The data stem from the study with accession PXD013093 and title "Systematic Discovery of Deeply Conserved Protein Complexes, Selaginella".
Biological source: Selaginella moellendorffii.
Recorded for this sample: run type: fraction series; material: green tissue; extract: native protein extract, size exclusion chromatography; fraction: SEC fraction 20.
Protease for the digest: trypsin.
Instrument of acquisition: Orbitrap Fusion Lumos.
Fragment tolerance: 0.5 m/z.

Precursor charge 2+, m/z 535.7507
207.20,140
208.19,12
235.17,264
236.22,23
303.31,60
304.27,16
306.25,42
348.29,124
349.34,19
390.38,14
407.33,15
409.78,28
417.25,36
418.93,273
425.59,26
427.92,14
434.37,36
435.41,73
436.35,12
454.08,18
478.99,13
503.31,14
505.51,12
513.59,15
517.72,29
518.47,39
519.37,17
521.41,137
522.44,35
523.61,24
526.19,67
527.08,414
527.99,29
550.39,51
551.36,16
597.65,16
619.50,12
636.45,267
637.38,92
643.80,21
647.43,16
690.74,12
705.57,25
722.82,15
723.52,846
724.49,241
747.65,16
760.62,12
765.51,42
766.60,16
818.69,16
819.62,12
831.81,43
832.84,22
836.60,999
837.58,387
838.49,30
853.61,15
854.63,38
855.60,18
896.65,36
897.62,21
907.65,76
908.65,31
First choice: YALSDSQMR, very high
Modified residues: none | Formula: C44H71N13O16S | Theoretical neutral mass: 1069.4862 Da | Error: +0.6 ppm | Intensity explained: 82% | Measured neutral mass: 1069.487 Da | Order not shown by the fragments: none
What each peak is: 207.20 a2, 235.17 b2, 306.25 y2, 348.29 b3, 418.93 y7(2+), 434.37 y3, 435.41 b4, 436.35 b4 isotope, 521.41 y4, 527.08 precursor-H2O(2+), 550.39 b5, 551.36 b5 isotope, 636.45 y5, 705.57 y6-H2O, 723.52 y6, 724.49 y6 isotope, 765.51 b7, 766.60 b7 isotope, 836.60 y7, 837.58 y7 isotope, 896.65 b8, 897.62 b8 isotope, 907.65 y8, 908.65 y8 isotope